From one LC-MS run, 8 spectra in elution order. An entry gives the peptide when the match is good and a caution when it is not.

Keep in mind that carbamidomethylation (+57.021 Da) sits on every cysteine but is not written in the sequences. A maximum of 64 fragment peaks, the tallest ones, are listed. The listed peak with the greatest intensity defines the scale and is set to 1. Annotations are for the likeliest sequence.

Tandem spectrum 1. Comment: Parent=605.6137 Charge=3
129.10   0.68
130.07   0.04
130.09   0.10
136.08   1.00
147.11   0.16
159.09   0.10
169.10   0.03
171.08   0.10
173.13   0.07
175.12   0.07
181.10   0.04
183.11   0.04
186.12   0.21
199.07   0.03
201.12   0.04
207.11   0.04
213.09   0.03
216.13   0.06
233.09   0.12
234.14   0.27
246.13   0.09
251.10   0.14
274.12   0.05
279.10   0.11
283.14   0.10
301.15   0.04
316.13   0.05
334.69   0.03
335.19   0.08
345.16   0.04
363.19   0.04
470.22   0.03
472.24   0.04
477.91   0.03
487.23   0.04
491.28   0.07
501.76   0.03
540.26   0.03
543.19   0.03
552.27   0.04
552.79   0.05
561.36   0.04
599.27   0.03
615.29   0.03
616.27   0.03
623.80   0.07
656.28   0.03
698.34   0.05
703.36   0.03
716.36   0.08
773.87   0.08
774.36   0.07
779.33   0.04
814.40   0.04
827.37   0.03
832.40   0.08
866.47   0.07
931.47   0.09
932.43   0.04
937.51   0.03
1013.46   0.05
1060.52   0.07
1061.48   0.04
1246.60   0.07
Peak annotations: -
Best candidate: not identified

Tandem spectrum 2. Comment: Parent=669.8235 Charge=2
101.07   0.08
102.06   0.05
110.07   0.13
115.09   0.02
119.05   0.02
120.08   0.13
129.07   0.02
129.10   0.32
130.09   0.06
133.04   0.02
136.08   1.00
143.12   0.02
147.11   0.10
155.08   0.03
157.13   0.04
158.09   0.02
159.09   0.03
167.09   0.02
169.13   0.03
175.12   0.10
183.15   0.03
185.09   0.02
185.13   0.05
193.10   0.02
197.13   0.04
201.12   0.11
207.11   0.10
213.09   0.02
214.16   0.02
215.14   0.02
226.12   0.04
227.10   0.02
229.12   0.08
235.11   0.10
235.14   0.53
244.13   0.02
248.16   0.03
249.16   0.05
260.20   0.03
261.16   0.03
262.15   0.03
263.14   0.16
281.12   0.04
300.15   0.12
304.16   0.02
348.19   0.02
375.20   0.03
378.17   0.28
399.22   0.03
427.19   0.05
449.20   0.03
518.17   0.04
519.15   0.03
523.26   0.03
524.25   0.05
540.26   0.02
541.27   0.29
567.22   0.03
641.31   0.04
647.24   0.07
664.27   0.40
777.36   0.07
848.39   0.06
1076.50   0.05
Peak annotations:
* 136.08 = imm(Y)
* 129.10 = y(1)-H2O
* 147.11 = y(1)
* 101.07 = a(1)
* 777.36 = b(6)
* 848.39 = b(7)
* 130.09 = y(1)-NH3
* 102.06 = imm(E)
* 248.16 = y(2)
Best candidate: QYSQRNAENTK (prob. 70%) or YALYDATYETK selected as M+1 (prob. 5%)

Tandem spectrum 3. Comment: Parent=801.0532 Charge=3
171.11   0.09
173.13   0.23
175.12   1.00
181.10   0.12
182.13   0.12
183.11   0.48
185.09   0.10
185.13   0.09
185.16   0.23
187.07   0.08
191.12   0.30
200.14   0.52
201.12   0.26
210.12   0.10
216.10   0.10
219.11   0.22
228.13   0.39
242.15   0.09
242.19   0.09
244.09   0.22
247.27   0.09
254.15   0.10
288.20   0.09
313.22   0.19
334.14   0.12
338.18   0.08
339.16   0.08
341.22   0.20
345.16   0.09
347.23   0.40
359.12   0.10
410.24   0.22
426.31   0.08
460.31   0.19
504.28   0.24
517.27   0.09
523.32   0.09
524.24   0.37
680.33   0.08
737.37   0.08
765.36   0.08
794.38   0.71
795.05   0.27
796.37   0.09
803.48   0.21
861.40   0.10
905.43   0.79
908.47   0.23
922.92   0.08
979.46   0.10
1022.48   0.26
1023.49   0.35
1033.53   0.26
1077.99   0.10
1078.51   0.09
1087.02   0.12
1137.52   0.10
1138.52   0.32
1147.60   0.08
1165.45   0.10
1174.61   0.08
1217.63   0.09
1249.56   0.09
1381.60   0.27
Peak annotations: -
Best candidate: not identified

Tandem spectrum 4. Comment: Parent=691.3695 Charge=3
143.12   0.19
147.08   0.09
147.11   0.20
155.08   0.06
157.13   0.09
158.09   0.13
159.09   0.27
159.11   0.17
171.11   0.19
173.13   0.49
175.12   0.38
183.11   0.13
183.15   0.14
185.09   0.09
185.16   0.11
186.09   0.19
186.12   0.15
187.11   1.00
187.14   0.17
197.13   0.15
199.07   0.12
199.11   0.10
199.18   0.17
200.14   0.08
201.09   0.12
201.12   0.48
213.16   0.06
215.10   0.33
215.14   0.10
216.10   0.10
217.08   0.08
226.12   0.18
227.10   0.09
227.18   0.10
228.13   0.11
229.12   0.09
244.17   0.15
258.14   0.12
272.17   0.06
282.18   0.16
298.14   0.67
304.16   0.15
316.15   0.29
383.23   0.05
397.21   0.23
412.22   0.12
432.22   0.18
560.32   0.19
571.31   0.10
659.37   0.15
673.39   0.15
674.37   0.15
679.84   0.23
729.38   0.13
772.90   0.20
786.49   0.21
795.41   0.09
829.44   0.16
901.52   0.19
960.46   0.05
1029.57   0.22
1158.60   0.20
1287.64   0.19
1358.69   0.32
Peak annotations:
* 187.11 = a(2)
* 298.14 = b(3)-H2O
* 173.13 = internal-VT-CO
* 201.12 = internal-VT
* 175.12 = y(1)
* 215.10 = b(2)
* 1358.69 = y(11)
* 316.15 = b(3)
* 397.21 = b(4)-H2O
* 679.84 = y(11)^2+
* 1029.57 = y(8)
* 786.49 = y(6)
* 772.90 = y(13)^2+
* 1158.60 = y(9)
* 560.32 = y(4)
* 1287.64 = y(10)
* 901.52 = y(7)
* 143.12 = internal-VA-CO
* 171.11 = internal-VA
* 432.22 = y(3)
* 199.18 = internal-LL-CO
* 829.44 = y(14)^2+
* 304.16 = y(2)
* 673.39 = y(5)
* 729.38 = y(12)^2+
* 158.09 = y(1)-NH3
* 183.11 = internal-VT-H2O
* 201.09 = internal-AE
* 258.14 = internal-SVA
* 185.16 = internal-VL-CO
* 227.18 = internal-LL
* 229.12 = internal-DL
* 213.16 = internal-VL
Best candidate: DVTVLSVAEEQDLLKQER (prob. 99%)
Precursor error: +3.4 ppm | Cleavages seen: 16 of 17

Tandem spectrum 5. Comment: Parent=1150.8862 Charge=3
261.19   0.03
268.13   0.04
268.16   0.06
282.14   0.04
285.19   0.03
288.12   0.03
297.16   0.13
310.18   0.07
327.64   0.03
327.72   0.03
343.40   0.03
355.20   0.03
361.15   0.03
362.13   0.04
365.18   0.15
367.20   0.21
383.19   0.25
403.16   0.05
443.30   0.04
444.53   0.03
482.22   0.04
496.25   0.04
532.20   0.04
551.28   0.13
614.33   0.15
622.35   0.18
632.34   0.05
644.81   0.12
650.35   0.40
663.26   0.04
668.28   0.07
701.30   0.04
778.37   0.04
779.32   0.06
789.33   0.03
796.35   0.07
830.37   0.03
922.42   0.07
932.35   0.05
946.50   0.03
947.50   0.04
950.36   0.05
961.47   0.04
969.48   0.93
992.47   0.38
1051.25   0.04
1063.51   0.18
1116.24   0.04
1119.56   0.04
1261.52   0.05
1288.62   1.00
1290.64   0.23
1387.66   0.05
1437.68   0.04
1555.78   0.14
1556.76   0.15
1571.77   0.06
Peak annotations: -
Best candidate: no peptide assigned

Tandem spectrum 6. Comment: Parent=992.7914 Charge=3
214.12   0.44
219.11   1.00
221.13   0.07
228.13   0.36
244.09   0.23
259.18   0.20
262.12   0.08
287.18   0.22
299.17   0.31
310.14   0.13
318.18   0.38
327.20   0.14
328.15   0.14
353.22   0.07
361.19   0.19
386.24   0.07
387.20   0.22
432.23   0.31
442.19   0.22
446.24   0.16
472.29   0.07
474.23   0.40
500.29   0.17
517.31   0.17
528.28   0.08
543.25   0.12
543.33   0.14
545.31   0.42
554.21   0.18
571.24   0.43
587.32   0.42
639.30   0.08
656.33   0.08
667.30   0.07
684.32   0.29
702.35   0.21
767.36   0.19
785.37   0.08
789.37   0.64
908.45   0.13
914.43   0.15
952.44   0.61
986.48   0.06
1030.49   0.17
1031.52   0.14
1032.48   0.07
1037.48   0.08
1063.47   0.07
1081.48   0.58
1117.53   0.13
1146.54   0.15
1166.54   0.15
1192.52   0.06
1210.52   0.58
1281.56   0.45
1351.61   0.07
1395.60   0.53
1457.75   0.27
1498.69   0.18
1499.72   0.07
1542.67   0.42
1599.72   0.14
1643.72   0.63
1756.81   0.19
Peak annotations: -
Best candidate: unknown

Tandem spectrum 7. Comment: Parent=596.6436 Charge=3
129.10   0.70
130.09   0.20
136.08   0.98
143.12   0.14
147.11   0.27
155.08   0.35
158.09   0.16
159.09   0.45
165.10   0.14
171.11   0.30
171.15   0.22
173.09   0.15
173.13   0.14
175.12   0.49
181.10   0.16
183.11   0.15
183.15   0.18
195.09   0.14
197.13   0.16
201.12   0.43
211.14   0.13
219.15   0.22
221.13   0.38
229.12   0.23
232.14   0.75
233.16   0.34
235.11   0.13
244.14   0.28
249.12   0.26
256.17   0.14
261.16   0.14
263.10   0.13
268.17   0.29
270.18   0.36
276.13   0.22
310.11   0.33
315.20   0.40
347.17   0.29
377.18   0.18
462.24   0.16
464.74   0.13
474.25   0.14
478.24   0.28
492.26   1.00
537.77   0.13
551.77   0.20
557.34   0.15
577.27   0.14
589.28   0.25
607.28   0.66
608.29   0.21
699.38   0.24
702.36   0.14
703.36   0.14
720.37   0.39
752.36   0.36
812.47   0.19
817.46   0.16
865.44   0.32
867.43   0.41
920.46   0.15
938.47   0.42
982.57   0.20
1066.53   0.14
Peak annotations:
* 129.10 = y(1)-H2O
* 201.12 = y(2)-NH3
* 147.11 = y(1)
* 276.13 = b(2)
* 130.09 = y(1)-NH3
* 377.18 = b(3)
* 183.11 = y(3)^2+
* 703.36 = b(12)-H2O^2+
Best candidate: QFTTEDFEKLLAFAK (prob. 40%)

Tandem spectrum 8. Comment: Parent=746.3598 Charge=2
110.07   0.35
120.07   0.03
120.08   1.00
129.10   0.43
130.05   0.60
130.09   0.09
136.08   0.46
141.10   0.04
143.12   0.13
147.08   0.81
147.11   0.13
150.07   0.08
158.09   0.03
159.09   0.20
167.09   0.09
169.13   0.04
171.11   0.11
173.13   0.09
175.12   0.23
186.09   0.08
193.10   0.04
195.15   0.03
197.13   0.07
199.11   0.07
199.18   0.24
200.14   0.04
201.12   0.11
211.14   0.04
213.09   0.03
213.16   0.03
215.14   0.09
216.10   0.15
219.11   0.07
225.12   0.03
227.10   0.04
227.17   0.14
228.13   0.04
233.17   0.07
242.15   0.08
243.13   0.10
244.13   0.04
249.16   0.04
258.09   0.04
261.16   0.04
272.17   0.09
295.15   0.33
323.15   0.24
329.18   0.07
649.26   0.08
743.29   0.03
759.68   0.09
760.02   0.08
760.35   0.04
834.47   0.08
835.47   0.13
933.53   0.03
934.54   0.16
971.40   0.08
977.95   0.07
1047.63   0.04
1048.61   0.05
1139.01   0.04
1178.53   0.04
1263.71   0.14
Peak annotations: -
Best candidate: no confident match

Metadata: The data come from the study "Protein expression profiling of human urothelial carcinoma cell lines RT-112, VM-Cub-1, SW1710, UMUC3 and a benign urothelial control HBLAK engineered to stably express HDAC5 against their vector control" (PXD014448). Source species: Homo sapiens. Sample conditions: strain: SW1710; material: cultured cells; genotype: empty vector control; health: urothelial carcinoma; medium: DMEM GlutaMAX with 10% fetal calf serum. The protease used was trypsin. Note that the data were acquired on Q Exactive with HCD fragmentation.